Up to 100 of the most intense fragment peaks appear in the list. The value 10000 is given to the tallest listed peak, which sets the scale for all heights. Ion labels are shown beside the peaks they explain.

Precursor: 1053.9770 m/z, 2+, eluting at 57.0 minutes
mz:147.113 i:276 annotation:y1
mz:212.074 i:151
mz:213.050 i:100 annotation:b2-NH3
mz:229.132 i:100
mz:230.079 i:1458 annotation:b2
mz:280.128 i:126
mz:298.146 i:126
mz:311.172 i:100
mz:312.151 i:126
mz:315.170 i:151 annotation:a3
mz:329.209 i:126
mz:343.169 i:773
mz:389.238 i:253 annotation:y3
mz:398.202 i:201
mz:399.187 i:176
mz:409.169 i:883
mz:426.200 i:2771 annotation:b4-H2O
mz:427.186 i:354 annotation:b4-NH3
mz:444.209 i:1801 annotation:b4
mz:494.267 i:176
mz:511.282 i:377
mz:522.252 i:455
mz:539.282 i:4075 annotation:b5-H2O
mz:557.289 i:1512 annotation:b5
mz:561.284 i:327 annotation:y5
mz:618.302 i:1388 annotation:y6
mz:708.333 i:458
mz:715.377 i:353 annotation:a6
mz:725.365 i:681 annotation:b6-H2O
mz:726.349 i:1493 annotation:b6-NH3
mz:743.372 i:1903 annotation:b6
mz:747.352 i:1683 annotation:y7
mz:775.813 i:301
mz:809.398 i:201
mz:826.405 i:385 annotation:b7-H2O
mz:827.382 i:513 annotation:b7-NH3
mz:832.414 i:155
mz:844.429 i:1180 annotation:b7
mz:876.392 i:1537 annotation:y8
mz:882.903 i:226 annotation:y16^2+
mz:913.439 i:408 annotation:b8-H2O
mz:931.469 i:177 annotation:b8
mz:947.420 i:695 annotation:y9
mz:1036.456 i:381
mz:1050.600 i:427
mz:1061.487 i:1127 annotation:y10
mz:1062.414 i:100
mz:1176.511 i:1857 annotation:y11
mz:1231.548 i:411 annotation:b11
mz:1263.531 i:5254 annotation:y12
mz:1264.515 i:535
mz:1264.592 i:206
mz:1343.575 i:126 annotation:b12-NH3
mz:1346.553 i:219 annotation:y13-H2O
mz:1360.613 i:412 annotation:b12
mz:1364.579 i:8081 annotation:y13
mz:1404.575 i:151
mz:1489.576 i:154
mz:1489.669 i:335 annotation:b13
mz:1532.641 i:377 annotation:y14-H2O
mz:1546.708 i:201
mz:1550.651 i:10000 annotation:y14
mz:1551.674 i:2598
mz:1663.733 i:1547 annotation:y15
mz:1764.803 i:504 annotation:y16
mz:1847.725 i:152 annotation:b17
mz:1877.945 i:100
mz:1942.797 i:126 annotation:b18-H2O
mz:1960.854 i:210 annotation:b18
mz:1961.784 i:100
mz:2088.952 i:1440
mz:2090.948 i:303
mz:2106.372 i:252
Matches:
1) DNLTLWTSDNAEEGGDEIK	confident
Modified residues: none
Elemental formula: C88H135N23O37
Mass error: +0.2 ppm
Cleavages seen: 16 of 18
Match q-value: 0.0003
Measured neutral mass: 2105.939 Da

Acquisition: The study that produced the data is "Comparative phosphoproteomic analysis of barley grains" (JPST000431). Conditions of this sample: organism: Hordeum vulgare; material: seed embryo; extract: phosphopeptide enrichment (HAMMOC). Digestion: trypsin. The spectra were recorded on TripleTOF 5600.